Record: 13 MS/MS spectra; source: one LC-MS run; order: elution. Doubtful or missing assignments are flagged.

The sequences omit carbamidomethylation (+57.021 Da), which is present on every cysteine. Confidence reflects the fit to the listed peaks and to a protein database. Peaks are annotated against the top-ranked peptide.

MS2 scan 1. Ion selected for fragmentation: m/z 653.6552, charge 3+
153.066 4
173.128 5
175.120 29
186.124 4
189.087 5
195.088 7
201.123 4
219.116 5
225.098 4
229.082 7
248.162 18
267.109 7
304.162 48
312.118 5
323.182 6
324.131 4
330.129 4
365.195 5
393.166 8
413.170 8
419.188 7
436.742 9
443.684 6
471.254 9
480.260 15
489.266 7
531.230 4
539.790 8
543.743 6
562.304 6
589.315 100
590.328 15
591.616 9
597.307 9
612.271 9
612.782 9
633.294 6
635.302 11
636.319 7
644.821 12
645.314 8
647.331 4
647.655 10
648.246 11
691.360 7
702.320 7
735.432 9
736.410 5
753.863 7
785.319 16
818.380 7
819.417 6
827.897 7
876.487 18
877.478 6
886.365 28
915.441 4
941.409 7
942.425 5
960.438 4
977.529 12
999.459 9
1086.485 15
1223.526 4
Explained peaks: y1 +R at 175.120; y2 +E at 304.162; y3 +D at 419.188; y5 +ND at 648.246; y6 +H at 785.319; y6^2 at 393.166; y7 +T at 886.365; y7^2 at 443.684; y8 +I at 999.459; y9 +S at 1086.485; y9^2 at 543.743; y10 +H at 1223.526; y10^2 at 612.271; y13^2 +IAV at 753.863; y14^2 +E at 818.380; y15^3 +H at 591.616; y16^2 +G at 915.441; b2 +KG at 186.124; b3 +H at 323.182; b8^2 at 436.742; b9^2 +S at 480.260; b15^2 at 827.897; b9-H2O^2 at 471.254; b12-NH3^2 at 647.331; p-NH3^3 at 647.655; SI-CO internal at 173.128; GH internal at 195.088; SI internal at 201.123; HS internal at 225.098; HE internal at 267.109; GHE internal at 324.131
Suggested sequence: KGHEIAVHSITHNDDER at M+1
Confidence: near certain, 99%
Chemical formula: C81H128N28O29 | Backbone bonds with an ion: 13 of 16 | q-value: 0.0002

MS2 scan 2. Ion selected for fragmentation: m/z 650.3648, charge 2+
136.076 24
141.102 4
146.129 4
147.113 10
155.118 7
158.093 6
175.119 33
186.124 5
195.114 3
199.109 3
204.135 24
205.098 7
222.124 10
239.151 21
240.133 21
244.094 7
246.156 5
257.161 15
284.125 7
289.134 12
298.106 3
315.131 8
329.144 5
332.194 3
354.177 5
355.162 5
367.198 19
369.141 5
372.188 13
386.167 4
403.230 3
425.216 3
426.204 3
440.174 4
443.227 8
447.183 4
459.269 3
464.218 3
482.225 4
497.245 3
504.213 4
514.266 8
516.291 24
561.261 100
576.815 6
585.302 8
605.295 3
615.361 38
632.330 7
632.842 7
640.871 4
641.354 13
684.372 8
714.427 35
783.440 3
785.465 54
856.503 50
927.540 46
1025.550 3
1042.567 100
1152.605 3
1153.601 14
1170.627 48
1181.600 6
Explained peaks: y1 +R at 175.119; y2 +A at 246.156; y4 +NV at 459.269; y5 +G at 516.291; y6 +V at 615.361; y7 +V at 714.427; y8 +A at 785.465; y9 +A at 856.503; y10 +A at 927.540; y11 +D at 1042.567; y12 +Q at 1170.627; b2 +KQ at 257.161; b3 +D at 372.188; b4 +A at 443.227; b5 +A at 514.266; b6 +A at 585.302; b7 +V at 684.372; b8 +V at 783.440; y1-NH3 at 158.093; y11-NH3 at 1025.550; y12-H2O at 1152.605; y12-NH3 at 1153.601; y12-H2O^2 at 576.815; b2-H2O at 239.151; b2-NH3 at 240.133; b3-H2O at 354.177; b3-NH3 at 355.162; b4-H2O at 425.216; b4-NH3 at 426.204; p-NH3^2 at 641.354; QD internal at 244.094; QDA internal at 315.131; DAAA internal at 329.144; QDAA internal at 386.167
Suggested sequence: KQDAAAVVGNVAR at M+1
Confidence: near certain, 99%
Chemical formula: C54H95N19O18 | Backbone bonds with an ion: 11 of 12 | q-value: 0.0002

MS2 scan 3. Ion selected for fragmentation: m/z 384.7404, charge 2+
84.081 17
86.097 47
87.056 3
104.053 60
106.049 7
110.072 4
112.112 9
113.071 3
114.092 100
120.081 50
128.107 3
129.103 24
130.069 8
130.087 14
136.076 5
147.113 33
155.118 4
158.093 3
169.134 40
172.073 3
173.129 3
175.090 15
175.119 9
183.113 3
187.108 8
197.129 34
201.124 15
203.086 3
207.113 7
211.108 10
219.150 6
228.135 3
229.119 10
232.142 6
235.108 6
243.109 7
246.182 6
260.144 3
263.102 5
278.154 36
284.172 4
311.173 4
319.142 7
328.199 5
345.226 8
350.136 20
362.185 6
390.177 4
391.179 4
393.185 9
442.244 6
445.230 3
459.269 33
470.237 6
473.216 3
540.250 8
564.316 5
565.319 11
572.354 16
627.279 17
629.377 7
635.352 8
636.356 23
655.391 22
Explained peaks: y1 +R at 175.119; y2 +G at 232.142; y3 +L at 345.226; y4 +N at 459.269; y5 +L at 572.354; y6 +G at 629.377; b2 +[+26.0157]-LG at 197.129; y1-NH3 at 158.093; y3-NH3 at 328.199; y4-NH3 at 442.244; a1 at 112.112; a2 at 169.134; imm L/I at 86.097; imm N at 87.056
Suggested sequence: [+26.0157]-LGLNLGR
Confidence: very likely, 85%
Backbone bonds with an ion: 6 of 6 | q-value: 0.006 | Protein match: ribose-phosphate diphosphokinase (733021, Q1HPL4) | Organism: Bombyx mori

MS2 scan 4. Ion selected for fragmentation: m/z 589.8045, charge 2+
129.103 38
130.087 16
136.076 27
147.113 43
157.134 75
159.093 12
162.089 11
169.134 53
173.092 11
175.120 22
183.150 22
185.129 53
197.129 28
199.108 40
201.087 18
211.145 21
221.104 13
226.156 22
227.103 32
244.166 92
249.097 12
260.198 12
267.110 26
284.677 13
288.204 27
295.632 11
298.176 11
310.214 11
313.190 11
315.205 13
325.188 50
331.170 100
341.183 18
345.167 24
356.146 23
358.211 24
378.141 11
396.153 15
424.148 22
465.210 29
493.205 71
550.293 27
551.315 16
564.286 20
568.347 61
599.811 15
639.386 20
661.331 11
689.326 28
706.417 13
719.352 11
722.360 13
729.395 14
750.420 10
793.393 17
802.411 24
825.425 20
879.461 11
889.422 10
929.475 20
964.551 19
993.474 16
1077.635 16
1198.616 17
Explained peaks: y1 +K at 147.113; y2 +L at 260.198; y5 +WEM[+15.9949] at 722.360; y6 +A at 793.393; y8 +AE at 993.474; b2 +AL at 185.129; y1-H2O at 129.103; y1-NH3 at 130.087; y6-CH4SO at 729.395; y8-CH4SO at 929.475; a2 at 157.134; imm W at 159.093
Suggested sequence: ALAEAWEM[+15.9949]LK at M+1
Confidence: toss-up, 60%
Competing matches: ALAEAW[+15.9949]EMLK at M+1, long shot, 15%
Same sequence; the site is what is uncertain.

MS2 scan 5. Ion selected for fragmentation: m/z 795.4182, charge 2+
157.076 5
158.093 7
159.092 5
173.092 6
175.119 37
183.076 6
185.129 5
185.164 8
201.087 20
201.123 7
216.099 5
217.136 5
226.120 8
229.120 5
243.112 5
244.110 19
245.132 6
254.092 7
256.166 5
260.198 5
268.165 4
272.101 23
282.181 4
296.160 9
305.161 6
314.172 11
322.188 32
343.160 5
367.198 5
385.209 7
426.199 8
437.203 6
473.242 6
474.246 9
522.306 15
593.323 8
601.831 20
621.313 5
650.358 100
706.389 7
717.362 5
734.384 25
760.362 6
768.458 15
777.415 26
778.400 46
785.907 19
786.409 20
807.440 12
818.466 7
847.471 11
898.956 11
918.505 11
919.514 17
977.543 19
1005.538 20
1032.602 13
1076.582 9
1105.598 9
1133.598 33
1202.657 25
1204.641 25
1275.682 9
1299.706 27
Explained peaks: y1 +R at 175.119; y4 +AYL at 522.306; y6 +PD at 734.384; y7 +L at 847.471; y8 +A at 918.505; y9 +S at 1005.538; y10 +A at 1076.582; y11 +G at 1133.598; y12 +A at 1204.641; y13 +A at 1275.682; b2 +EA at 201.087; b3 +L at 314.172; b4 +A at 385.209; y1-NH3 at 158.093; y6-NH3 at 717.362; b2-H2O at 183.076; b3-H2O at 296.160; b4-H2O at 367.198; a2 at 173.092; p-NH3^2 at 786.409; GAS internal at 216.099; ALA internal at 256.166; ALP internal at 282.181; y8 isotope at 919.514
Suggested sequence: EALAAGASALPDAYLR at M+1
Confidence: very likely, 90%
Chemical formula: C70H113N19O23 | Backbone bonds with an ion: 11 of 15 | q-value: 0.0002 | Protein match: GATOR complex protein MIOS (A0A8R2QTC1) | Organism: Bombyx mori

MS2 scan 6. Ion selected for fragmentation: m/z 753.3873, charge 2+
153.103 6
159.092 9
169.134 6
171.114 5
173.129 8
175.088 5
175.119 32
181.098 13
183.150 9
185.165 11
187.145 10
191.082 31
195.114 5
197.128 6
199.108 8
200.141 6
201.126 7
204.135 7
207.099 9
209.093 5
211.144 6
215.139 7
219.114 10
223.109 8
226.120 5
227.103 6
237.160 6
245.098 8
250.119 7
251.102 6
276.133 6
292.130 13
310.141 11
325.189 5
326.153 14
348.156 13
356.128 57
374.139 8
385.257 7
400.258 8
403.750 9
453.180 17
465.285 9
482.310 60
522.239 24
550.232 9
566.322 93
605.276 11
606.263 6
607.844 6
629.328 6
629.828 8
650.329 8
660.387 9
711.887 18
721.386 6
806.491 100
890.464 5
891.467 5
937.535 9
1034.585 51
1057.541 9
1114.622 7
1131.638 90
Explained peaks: y1 +R at 175.119; y3 +PL at 385.257; y4 +P at 482.310; y7 +PNL at 806.491; y7^2 at 403.750; y8 +M at 937.535; y9 +P at 1034.585; y10 +P at 1131.638; y10^2 at 566.322; b2 +EP at 227.103; b3 +M[+15.9949] at 374.139; y4-NH3 at 465.285; b2-H2O at 209.093; b3-CH4SO at 310.141; b3-H2O at 356.128; b4-H2O at 453.180; b5-H2O at 550.232; a2 at 199.108; LP-CO internal at 183.150; PP internal at 195.114; LP internal at 211.144; PM[+15.9949] internal at 245.098; PNL internal at 325.189; PPM internal at 326.153
Suggested sequence: EPM[+15.9949]PPMPNLPPLR at M+1
Confidence: near certain, 99%
Chemical formula: C67H109N17O18S2 | Backbone bonds with an ion: 8 of 12 | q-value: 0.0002 | Protein match: Lark-PA (lark, Q5I7M6) | Organism: Bombyx mori

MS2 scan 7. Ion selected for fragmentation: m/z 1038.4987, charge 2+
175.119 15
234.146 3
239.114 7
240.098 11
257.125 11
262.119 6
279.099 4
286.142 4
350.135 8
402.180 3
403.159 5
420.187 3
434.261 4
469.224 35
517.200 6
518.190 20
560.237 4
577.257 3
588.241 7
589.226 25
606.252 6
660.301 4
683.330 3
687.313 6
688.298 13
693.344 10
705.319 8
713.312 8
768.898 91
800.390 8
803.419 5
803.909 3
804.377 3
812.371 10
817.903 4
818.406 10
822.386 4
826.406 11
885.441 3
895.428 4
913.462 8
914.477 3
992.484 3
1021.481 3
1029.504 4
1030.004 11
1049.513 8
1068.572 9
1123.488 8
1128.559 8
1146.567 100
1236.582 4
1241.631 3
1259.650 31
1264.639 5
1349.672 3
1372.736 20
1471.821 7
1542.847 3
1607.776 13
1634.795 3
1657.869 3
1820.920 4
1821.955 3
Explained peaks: y1 +R at 175.119; y3 +YM at 469.224; y6 +EVD at 812.371; y13^2 at 768.898; y14^2 +N[+0.9840] at 826.406; b2 +FN at 262.119; b11 at 1264.639; b14 +EVD at 1607.776; y9-NH3 at 1123.488; y10-NH3 at 1236.582; y11-NH3 at 1349.672; y14-NH3 at 1634.795; y14-NH3^2 at 817.903; p-H2O^2 at 1029.504; N[+0.9840]GL internal at 286.142
Suggested sequence: FNYN[+0.9840]GLLIGRDEVDYMR
Confidence: very likely, 90%
Chemical formula: C92H138N24O29S | Backbone bonds with an ion: 6 of 16 | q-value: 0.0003

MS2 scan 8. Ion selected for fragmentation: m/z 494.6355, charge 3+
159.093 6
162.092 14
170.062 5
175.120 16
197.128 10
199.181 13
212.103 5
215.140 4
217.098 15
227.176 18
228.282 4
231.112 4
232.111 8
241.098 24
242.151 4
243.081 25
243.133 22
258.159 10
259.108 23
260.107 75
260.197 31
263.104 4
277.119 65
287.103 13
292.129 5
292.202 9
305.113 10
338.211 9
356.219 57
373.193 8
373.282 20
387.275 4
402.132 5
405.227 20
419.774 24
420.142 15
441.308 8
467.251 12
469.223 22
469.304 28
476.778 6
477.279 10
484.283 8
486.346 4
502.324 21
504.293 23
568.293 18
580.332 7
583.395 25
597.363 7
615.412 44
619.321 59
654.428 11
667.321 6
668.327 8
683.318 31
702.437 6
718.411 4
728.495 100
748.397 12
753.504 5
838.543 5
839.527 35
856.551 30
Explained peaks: y1 +R at 175.120; y3 +VI at 387.275; y4 +V at 486.346; y5 +P at 583.395; y5^2 at 292.202; y6 +A at 654.428; y7 +V at 753.504; b3-H2O at 212.103
Suggested sequence: ASAGGLVTAVAPVVIR at M+1
Confidence: likely, 80%

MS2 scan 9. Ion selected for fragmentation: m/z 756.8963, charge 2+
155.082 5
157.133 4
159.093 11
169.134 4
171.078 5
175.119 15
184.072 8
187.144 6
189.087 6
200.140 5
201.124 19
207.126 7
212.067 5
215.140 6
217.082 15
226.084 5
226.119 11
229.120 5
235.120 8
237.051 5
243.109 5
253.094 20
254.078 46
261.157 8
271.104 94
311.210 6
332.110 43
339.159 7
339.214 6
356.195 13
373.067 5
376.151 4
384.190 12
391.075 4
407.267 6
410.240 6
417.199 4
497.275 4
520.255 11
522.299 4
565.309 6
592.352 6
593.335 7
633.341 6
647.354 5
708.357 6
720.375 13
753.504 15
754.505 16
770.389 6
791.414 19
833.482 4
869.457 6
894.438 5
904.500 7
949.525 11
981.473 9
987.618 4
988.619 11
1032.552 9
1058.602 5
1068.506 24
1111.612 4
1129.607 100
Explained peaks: y3 +GGK at 261.157; y5 +CV at 520.255; y6 +L at 633.341; y7 +S at 720.375; y8 +A at 791.414; y9 +I at 904.500; y11 +GA at 1032.552; y12 +P at 1129.607; y12^2 at 565.309; b2 +[+42.0106]-NN at 271.104; b3 +I at 384.190; y12-H2O at 1111.612; b2-H2O at 253.094; b2-NH3 at 254.078; a2 at 243.109; a3 at 356.195; PG internal at 155.082; SL internal at 201.124; PGA internal at 226.119; PGAIA internal at 410.240; PGAIAS internal at 497.275
Suggested sequence: [+42.0106]-NNIPGAIASLCVGGK
Confidence: likely, 75%

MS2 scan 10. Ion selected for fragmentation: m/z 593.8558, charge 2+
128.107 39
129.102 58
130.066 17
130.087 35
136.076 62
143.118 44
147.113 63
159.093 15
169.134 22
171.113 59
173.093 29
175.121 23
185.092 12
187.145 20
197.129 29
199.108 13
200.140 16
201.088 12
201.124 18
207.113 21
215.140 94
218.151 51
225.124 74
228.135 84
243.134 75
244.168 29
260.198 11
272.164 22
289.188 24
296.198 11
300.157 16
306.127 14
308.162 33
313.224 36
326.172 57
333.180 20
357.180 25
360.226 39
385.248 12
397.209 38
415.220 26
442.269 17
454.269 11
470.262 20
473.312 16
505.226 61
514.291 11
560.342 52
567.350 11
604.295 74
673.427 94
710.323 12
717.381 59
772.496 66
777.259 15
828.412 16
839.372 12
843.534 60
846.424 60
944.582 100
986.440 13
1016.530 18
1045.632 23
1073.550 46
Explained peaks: y1 +K at 147.113; y2 +A at 218.151; y3 +A at 289.188; y4 +A at 360.226; y5 +I at 473.312; y6 +S at 560.342; y7 +L at 673.427; y8 +V at 772.496; y9 +A at 843.534; y10 +T at 944.582; y11 +T at 1045.632; b2 +[+42.0106]-VT at 243.134; b4 +TA at 415.220; b5 +V at 514.291; y1-H2O at 129.102; y1-NH3 at 130.087; y2-H2O at 200.140; y2-NH3 at 201.124; y3-NH3 at 272.164; b2-H2O at 225.124; b3-H2O at 326.172; b4-H2O at 397.209; a2 at 215.140; AV-CO internal at 143.118; AV internal at 171.113; TA internal at 173.093; TAVL internal at 385.248
Suggested sequence: [+42.0106]-VTTAVLSIAAAK
Confidence: very likely, 90%
Chemical formula: C53H95N13O17 | Backbone bonds with an ion: 11 of 11 | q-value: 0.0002 | Protein match: 26S proteasome non-ATPase regulatory subunit 1 (A0A8R2AM35) | Organism: Bombyx mori

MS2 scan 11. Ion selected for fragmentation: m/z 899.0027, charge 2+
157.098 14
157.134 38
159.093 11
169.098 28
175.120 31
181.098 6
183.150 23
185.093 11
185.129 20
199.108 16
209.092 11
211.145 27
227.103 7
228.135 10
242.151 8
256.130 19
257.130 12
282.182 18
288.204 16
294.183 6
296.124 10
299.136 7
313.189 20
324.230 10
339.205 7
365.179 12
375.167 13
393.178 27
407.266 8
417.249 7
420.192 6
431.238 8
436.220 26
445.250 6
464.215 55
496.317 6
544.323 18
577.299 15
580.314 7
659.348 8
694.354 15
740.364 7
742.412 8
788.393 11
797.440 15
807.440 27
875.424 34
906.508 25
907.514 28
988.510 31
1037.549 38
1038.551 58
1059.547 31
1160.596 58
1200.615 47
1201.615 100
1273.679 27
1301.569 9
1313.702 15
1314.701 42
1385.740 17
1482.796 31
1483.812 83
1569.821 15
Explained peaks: y1 +R at 175.120; y4 +AAN at 431.238; y5 +I at 544.323; y6 +D at 659.348; y7 +E at 788.393; y8 +S at 875.424; y9 +L at 988.510; y10 +A at 1059.547; y11 +T at 1160.596; y12 +L at 1273.679; y14 +PL at 1483.812; y14^2 at 742.412; b2 +AI at 185.129; b3 +Q at 313.189; y15-H2O^2 at 797.440; a2 at 157.134; PLL internal at 324.230; IQP internal at 339.205; PLLTA internal at 496.317
Suggested sequence: AIQPLLTALSEDIAANR at M+1
Confidence: near certain, 99%
Chemical formula: C78H134N22O26 | Backbone bonds with an ion: 12 of 16 | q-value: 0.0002 | Protein match: Carboxypeptidase (A0A8R2AKE9) | Organism: Bombyx mori

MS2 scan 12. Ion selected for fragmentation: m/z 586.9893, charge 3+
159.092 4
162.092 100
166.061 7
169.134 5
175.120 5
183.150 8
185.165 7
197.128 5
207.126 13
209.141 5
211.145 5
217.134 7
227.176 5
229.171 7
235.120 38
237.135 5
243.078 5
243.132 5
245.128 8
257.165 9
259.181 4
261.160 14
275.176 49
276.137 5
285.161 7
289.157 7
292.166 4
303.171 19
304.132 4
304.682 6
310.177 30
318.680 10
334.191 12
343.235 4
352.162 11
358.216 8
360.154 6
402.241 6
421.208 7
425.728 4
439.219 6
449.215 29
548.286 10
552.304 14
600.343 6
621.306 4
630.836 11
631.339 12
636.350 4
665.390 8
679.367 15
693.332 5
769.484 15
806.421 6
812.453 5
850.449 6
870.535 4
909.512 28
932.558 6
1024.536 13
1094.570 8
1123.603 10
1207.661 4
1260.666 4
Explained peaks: y2 +YK at 310.177; y3 +E at 439.219; y4 +L at 552.304; y5 +I at 665.390; y6 +F at 812.453; y7 +P at 909.512; y8 +D at 1024.536; y9 +V at 1123.603; y10 +H at 1260.666; y10^2 at 630.836; y11^2 +P at 679.367; b2 +[+42.0106]-FL at 303.171; b3 +V at 402.241; b5 +PH at 636.350; b5^2 at 318.680; b7 +VD at 850.449; b7^2 at 425.728; b9 +PF at 1094.570; b10 +I at 1207.661; y2-H2O at 292.166; y3-H2O at 421.208; b2-H2O at 285.161; a1 at 162.092; a2 at 275.176; VP-CO internal at 169.134; VP internal at 197.128; PH-CO internal at 207.126; HV-CO internal at 209.141; PF-CO internal at 217.134; IL internal at 227.176; PH internal at 235.120; HV internal at 237.135; PF internal at 245.128; FI internal at 261.160; VPH internal at 334.191; HVD internal at 352.162; PFI internal at 358.216; DPF internal at 360.154; PHVD internal at 449.215; PFILE internal at 600.343; y10^2 isotope at 631.339
Suggested sequence: [+42.0106]-FLVPHVDPFILEYK
Confidence: likely, 75%

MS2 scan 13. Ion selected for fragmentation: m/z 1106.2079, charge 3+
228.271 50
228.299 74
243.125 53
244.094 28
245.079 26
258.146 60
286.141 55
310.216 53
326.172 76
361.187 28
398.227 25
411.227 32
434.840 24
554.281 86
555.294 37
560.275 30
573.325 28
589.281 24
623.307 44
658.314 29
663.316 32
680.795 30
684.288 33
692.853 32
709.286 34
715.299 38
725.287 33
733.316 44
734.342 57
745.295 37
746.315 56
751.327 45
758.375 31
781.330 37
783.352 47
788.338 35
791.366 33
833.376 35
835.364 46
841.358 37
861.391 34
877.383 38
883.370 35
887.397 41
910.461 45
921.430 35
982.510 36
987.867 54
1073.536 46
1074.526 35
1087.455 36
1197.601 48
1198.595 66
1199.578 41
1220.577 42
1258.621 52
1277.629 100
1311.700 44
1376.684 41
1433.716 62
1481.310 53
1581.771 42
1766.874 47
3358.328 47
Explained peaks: y3 +ADR at 361.187; y5 +LV at 573.325; y8 +SSY at 910.461; y9 +Y at 1073.536; y10 +F at 1220.577; y11 +G at 1277.629; y12 +V at 1376.684; y13 +G at 1433.716; y22^2 at 1198.595; b6 at 663.316; b7 +Q at 791.366
Suggested sequence: AFMEALQAGADISMIGQFGVGFYSSYLVADR at M+2
Confidence: very likely, 90%
Chemical formula: C150H224N36O45S2 | Backbone bonds with an ion: 11 of 30 | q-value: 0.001

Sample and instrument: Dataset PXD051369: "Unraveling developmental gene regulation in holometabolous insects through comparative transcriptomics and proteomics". Sample source (organism): Bombyx mori. Sample details: material: whole animal; time: pupa, day 3 post-pupation; stage: pupa. The protein sample was treated with trypsin for digestion. The fragmentation method was HCD, and the measurements were made on Orbitrap Exploris 480.